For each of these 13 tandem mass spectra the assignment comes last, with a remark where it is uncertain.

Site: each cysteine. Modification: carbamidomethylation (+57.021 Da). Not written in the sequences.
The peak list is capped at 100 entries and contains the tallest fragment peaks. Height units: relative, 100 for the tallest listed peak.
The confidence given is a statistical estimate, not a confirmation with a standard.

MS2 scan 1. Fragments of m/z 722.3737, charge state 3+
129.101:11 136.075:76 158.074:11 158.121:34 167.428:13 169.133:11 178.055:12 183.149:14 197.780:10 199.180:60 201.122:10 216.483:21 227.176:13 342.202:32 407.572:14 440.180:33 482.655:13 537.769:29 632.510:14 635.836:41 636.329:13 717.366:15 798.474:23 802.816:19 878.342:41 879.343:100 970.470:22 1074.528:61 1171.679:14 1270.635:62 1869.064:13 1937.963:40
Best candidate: IIDINYYPVPEACLSNKR
Assignment confidence: high
Calculated mass: 2164.0987 Da
Organism: Homo sapiens
Marked peaks: 136.08: immonium Y, 199.18: a2, 201.12: int(LS), 227.18: b2, 342.20: b3, 537.77: y9^2, 635.84: y11^2, 717.37: y12^2, 1074.53: y9, 1270.64: y11

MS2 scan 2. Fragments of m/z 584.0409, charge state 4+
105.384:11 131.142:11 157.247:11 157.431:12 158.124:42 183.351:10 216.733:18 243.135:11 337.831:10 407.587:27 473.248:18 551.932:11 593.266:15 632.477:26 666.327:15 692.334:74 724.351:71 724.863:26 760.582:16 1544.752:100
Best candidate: KYWDVPPPGFEHITPMQYK
Assignment confidence: high
Calculated mass: 2332.1351 Da
Organism: Homo sapiens
Marked peaks: 593.27: b4, 666.33: y5, 692.33: b5, 724.35: y12^2, 1544.75: y13

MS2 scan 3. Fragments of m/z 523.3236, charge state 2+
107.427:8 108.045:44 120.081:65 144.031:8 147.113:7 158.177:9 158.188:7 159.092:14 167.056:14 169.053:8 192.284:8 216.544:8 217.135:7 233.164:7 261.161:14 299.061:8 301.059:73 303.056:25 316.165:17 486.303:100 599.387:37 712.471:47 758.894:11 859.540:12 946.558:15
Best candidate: VSFLLPTLR
Assignment confidence: very high
Calculated mass: 1044.6332 Da
Organism: Homo sapiens
Marked peaks: 120.08: immonium F, 233.16: int(FL-CO), 261.16: int(FL), 316.17: b3-H2O, 486.30: y4, 599.39: y5, 712.47: y6, 859.54: y7

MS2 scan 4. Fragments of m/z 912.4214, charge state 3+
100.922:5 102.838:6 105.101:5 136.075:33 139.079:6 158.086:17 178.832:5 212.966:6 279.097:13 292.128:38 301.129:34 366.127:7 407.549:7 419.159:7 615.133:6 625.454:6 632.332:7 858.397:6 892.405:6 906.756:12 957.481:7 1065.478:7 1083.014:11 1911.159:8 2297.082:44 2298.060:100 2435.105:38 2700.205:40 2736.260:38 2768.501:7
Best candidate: HYHYCHGNALSHAFCLHQDVLR
Assignment confidence: low
Marked peaks: 136.08: immonium Y, 292.13: b4-H2O^2, 301.13: b2, 906.76: precursor-NH3^3, 2298.06: y19, 2435.11: y20

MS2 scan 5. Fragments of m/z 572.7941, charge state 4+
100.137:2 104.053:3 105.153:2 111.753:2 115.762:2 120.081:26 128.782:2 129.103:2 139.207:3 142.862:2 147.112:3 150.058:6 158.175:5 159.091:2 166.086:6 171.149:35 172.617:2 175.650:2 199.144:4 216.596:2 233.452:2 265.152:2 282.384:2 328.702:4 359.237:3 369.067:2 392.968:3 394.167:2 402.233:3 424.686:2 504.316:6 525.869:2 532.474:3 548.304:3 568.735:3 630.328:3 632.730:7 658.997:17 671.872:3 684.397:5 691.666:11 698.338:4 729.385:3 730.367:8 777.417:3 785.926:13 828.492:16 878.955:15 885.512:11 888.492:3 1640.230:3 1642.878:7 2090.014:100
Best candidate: VVDSMDALDKVVQEREDALR
Assignment confidence: high
Calculated mass: 2287.1478 Da
Organism: Homo sapiens
Marked peaks: 104.05: immonium M, 171.15: a2, 199.14: b2, 359.24: y3, 659.00: y17^3, 671.87: y11^2, 729.39: y12^2, 730.37: y19^3, 777.42: y13-NH3^2, 785.93: y13^2, 878.96: y15^2, 2090.01: y18

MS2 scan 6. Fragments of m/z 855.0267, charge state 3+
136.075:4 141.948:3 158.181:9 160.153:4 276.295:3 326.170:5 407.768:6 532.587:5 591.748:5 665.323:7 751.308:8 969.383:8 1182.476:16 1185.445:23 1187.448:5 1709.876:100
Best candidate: SPLGFYCDQNPVESSMCQSNSR
Assignment confidence: low
Marked peaks: 136.08: immonium Y, 326.17: int(PVE), 665.32: b6, 751.31: y6, 969.38: y8, 1182.48: b10, 1185.45: y10

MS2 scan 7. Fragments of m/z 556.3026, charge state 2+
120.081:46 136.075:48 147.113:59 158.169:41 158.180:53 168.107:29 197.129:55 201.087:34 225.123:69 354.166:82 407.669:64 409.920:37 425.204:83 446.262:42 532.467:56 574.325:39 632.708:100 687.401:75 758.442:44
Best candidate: (-17.03)-QIEALQGELK
Assignment confidence: very high
Calculated mass: 1110.5921 Da
Organism: Homo sapiens
Marked peaks: 147.11: y1, 197.13: a2, 201.09: int(EA), 225.12: b2, 354.17: b3, 425.20: b4, 446.26: y4, 574.33: y5, 687.40: y6, 758.44: y7

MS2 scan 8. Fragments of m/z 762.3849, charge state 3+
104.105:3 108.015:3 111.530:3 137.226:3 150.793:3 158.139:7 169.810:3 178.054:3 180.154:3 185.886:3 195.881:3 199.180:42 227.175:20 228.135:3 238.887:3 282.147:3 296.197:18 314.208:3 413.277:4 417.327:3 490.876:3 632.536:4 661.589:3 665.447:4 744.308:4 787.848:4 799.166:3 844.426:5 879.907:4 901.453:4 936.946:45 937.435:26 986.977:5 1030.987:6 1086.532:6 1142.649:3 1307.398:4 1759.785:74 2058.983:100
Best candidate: ILSVLGECLDHFGPGCVGVQK
Assignment confidence: high
Calculated mass: 2284.1344 Da
Organism: Homo sapiens
Marked peaks: 199.18: a2, 227.18: b2, 228.14: int(VQ), 296.20: b3-H2O, 314.21: b3, 413.28: b4, 844.43: y8, 901.45: y9, 936.95: y17^2, 1086.53: y20^2, 1759.79: y16, 2058.98: y19

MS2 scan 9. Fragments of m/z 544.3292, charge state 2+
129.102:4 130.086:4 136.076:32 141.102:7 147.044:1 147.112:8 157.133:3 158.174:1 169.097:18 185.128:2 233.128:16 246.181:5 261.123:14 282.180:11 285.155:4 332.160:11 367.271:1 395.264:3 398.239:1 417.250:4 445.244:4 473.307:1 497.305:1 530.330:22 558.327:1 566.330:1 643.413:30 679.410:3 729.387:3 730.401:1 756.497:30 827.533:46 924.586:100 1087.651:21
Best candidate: YPALIGNLVK
Assignment confidence: very high
Calculated mass: 1086.6437 Da
Organism: Homo sapiens
Marked peaks: 129.10: y1-H2O, 130.09: y1-NH3, 136.08: immonium Y, 141.10: int(PA-CO), 147.11: y1, 157.13: int(AL-CO), 169.10: int(PA), 185.13: int(AL), 233.13: a2, 246.18: y2, 261.12: b2, 282.18: int(PAL), 285.16: int(IGN), 332.16: b3, 395.26: int(PALI), 398.24: int(LIGN), 417.25: a4, 445.24: b4, 473.31: y4, 530.33: y5, 558.33: b5, 566.33: int(PALIGN), 643.41: y6, 729.39: b7, 756.50: y7, 827.53: y8, 924.59: y9, 1087.65: precursor

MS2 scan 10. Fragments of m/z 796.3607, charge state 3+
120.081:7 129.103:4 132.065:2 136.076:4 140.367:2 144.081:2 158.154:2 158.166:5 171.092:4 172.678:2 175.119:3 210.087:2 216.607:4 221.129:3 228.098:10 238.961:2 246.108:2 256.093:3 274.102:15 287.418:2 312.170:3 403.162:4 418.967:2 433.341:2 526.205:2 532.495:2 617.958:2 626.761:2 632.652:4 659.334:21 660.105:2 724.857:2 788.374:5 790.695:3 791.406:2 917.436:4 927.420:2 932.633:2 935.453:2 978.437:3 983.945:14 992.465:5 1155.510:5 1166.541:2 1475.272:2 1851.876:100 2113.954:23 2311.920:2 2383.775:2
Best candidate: DGTFDPDNLEKYGFEPTQEGK
Assignment confidence: high
Calculated mass: 2386.0601 Da
Organism: Homo sapiens
Marked peaks: 120.08: immonium F, 129.10: y1-H2O, 136.08: immonium Y, 246.11: a3, 256.09: b3-H2O, 274.10: b3, 403.16: b4-H2O, 659.33: y6, 788.37: y7, 790.70: precursor-NH3^3, 917.44: y8-H2O, 935.45: y8, 983.95: y17^2, 992.47: y9, 1155.51: y10, 1851.88: y16, 2113.95: y18

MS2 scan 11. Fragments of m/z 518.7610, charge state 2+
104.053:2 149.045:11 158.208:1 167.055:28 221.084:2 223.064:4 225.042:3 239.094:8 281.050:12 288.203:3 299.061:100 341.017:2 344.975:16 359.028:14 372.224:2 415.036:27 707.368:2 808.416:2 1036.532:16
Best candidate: MPTFSTPGAK
Assignment confidence: high
Calculated mass: 1035.5059 Da
Organism: Homo sapiens
Marked peaks: 104.05: immonium M, 372.22: y4, 707.37: y7, 808.42: y8

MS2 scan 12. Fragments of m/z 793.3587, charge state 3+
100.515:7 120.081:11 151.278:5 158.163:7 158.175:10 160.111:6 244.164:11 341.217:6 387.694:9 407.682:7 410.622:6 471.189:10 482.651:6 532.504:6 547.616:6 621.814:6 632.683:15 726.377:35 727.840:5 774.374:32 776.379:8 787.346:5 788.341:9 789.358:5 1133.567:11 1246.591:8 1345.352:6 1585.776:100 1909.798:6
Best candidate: EPFDLGEPEQSNGGFPCTTAPK
Assignment confidence: low
Marked peaks: 120.08: immonium F, 244.16: y2, 387.69: y7^2, 471.19: b4-H2O, 774.37: y7, 787.35: precursor-H2O^3, 788.34: b7

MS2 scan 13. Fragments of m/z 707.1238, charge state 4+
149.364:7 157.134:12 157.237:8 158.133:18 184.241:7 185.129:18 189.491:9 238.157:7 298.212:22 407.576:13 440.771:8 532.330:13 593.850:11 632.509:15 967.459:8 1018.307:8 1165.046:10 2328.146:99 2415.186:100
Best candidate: LAIISPTSQILHTDVVYLHCGQGFR
Assignment confidence: low
Marked peaks: 157.13: a2, 185.13: b2, 298.21: b3, 2328.15: y20, 2415.19: y21

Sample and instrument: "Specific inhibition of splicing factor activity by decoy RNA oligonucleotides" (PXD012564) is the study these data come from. The sample under study is from Homo sapiens. Digested with trypsin. Mass spectrometer: Q Exactive. These are deconvoluted peaks, so an ion of higher charge, the precursor included, can appear at its 1+ m/z.